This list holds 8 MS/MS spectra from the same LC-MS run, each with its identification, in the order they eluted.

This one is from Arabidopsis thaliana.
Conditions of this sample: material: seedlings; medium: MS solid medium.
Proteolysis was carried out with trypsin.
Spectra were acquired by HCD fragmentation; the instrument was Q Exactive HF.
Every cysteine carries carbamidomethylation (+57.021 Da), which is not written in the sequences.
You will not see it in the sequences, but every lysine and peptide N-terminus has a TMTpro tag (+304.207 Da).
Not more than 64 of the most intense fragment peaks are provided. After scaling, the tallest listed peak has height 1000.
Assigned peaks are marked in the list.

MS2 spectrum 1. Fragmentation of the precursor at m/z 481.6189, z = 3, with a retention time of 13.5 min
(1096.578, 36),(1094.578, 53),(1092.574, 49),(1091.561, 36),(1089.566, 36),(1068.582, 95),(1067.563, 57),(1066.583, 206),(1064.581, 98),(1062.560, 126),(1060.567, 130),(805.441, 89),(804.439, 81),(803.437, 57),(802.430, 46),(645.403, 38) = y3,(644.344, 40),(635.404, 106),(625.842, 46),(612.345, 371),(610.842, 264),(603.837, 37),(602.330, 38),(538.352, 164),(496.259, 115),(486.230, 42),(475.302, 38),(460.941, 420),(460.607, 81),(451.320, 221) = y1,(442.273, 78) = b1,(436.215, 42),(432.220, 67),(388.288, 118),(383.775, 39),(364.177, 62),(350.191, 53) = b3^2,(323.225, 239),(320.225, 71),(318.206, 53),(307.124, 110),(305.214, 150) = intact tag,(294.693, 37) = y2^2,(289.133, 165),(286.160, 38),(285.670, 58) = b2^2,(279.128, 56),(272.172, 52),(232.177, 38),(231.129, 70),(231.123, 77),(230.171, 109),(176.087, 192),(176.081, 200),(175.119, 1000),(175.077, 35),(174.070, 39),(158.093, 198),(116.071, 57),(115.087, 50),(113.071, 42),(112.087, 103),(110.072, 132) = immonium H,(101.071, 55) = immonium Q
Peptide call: HQEVGHK [90%]
Intensity explained: 12% | Bonds covered: 6 of 6 | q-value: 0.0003 | Observed mass: 1441.835 Da

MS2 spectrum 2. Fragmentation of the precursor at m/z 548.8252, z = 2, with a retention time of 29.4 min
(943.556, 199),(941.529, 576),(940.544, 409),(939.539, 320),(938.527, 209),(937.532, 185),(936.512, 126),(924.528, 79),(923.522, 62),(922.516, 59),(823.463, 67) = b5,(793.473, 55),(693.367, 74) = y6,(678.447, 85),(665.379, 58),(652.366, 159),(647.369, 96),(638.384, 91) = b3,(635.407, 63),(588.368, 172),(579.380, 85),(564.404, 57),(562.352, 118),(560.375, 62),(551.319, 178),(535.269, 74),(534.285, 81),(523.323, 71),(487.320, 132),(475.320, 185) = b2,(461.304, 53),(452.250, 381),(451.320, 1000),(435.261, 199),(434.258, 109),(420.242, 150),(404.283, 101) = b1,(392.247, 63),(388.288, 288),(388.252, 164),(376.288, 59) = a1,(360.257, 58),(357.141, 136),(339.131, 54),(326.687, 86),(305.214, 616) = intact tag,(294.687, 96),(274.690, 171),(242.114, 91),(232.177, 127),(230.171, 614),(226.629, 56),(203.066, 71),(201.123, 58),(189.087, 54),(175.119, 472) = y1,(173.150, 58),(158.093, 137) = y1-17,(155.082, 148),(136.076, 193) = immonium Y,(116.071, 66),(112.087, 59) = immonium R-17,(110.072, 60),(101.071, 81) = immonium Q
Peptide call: VAYQGVR [90%]
Intensity explained: 21% | Bonds covered: 5 of 6 | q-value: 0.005 | Observed mass: 1095.636 Da

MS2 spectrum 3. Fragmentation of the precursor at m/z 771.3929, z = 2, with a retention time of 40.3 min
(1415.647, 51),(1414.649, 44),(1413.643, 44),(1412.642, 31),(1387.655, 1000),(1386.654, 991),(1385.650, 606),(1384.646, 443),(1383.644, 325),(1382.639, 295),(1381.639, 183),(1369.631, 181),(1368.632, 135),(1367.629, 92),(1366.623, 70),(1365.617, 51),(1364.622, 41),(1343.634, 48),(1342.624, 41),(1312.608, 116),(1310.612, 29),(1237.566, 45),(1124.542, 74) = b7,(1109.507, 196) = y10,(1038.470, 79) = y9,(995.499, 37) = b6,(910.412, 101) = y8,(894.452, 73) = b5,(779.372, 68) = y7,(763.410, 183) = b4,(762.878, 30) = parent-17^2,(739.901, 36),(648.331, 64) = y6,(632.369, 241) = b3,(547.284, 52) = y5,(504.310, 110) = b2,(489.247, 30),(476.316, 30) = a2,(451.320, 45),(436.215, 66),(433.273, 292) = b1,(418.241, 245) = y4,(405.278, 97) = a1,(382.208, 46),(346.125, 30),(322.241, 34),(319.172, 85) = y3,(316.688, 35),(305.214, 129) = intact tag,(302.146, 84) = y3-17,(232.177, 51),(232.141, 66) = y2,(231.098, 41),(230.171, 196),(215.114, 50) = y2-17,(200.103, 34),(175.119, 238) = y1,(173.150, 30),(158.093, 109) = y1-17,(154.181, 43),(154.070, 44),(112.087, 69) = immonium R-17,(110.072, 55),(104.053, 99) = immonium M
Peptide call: QAQMMTEVSGR [99%]
Intensity explained: 34% | Bonds covered: 10 of 10 | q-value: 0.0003 | Observed mass: 1540.771 Da

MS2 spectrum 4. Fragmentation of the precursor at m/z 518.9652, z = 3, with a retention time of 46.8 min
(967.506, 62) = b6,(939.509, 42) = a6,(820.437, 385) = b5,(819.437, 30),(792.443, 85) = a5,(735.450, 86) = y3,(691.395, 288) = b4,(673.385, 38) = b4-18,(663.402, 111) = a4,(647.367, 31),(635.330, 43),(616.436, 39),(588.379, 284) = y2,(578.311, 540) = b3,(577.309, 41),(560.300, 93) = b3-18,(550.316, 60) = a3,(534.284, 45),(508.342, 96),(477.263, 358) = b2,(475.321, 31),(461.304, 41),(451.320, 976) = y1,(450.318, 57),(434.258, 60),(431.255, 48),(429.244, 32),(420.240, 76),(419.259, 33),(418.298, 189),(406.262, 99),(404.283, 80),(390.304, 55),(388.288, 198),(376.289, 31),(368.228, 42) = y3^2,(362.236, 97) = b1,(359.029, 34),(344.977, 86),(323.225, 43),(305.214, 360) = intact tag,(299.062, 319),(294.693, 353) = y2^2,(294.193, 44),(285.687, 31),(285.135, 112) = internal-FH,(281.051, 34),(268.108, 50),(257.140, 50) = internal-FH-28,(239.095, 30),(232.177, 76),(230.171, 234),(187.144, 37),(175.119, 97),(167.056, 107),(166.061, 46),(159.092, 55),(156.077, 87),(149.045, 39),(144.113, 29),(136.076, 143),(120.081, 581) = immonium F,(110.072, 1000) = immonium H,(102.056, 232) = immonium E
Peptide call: GDTLEFHK [99%]
Intensity explained: 68% | Bonds covered: 7 of 7 | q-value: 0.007 | Observed mass: 1553.874 Da

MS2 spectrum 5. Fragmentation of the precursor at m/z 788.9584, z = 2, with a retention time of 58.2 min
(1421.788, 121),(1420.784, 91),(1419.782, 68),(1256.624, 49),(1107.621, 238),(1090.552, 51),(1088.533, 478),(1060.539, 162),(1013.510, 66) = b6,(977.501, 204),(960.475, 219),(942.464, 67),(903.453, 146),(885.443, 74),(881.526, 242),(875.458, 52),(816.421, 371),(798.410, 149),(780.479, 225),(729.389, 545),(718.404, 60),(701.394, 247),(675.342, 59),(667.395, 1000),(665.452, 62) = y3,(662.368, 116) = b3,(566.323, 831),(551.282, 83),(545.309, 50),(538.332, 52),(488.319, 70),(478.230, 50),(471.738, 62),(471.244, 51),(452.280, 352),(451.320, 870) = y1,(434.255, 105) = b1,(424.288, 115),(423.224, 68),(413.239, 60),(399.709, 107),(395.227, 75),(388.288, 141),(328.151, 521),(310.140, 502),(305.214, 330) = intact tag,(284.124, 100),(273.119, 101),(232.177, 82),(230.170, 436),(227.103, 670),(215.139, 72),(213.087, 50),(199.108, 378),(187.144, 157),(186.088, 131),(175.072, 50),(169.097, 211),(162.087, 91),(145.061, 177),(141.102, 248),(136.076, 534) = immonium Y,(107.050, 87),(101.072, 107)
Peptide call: ELDSYTIK [90%]
Intensity explained: 16% | Bonds covered: 5 of 7 | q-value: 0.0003 | Observed mass: 1575.902 Da

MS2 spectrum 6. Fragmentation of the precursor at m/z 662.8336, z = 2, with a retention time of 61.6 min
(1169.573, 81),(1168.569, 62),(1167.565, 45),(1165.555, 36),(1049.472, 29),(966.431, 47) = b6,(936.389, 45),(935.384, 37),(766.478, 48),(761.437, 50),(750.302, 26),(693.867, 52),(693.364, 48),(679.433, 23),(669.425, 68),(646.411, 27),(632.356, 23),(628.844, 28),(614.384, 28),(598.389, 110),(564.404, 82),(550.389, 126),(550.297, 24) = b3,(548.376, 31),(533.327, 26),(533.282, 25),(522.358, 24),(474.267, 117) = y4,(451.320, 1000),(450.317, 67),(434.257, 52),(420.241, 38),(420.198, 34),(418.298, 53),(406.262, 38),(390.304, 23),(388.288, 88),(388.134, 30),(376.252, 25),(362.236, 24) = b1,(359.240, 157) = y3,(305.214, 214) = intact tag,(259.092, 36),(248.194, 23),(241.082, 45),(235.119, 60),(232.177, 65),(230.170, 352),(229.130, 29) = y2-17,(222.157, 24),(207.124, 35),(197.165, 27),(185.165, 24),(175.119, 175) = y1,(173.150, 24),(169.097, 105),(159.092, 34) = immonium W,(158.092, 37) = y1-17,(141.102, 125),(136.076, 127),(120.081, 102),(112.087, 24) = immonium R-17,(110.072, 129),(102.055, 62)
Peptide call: GMGWDDLAR [90%]
Intensity explained: 18% | Bonds covered: 5 of 8 | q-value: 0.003 | Observed mass: 1323.653 Da

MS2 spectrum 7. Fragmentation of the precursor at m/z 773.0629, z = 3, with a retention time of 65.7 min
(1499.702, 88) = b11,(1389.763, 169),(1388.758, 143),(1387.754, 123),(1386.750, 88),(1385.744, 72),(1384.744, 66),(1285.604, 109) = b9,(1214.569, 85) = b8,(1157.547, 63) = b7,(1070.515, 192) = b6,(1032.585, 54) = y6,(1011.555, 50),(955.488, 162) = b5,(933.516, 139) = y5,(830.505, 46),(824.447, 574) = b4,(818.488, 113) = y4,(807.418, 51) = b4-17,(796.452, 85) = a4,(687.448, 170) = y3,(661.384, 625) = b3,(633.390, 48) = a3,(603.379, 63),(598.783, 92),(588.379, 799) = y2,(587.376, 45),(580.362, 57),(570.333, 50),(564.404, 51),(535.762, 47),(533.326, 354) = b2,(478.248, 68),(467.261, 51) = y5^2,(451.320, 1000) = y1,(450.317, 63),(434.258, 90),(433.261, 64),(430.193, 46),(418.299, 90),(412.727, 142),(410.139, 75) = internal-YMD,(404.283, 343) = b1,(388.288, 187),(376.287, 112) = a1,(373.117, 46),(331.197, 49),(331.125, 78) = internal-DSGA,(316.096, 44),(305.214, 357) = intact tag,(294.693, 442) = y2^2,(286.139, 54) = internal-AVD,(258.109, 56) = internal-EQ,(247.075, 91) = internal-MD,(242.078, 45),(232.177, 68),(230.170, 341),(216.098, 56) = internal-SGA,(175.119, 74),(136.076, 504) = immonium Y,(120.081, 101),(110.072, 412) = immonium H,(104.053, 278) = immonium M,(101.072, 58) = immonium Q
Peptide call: VEQYMDSGAVDMVHK [99%]
Intensity explained: 74% | Bonds covered: 14 of 14 | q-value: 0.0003 | Observed mass: 2316.167 Da

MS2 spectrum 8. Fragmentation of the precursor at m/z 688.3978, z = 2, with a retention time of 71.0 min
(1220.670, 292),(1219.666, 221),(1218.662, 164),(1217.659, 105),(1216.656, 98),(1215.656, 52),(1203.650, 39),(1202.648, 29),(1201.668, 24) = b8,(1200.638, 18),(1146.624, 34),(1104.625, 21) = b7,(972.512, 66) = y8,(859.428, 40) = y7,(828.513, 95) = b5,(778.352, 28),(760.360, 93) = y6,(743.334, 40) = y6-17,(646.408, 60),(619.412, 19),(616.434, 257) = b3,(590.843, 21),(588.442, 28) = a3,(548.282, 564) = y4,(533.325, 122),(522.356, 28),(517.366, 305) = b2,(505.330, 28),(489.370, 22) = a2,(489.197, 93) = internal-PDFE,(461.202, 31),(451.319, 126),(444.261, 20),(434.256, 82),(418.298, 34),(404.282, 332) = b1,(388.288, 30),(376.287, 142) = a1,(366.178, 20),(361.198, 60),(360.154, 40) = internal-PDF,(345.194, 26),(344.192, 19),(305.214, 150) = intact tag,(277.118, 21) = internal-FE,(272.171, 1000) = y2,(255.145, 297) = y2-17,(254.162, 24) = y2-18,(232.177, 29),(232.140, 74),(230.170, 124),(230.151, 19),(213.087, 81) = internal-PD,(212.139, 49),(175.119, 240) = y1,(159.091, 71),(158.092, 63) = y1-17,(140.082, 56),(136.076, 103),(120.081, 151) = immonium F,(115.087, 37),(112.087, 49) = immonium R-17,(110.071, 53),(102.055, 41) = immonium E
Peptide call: VIVPDFEPR [99%]
Intensity explained: 64% | Bonds covered: 6 of 8 | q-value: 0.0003 | Observed mass: 1374.781 Da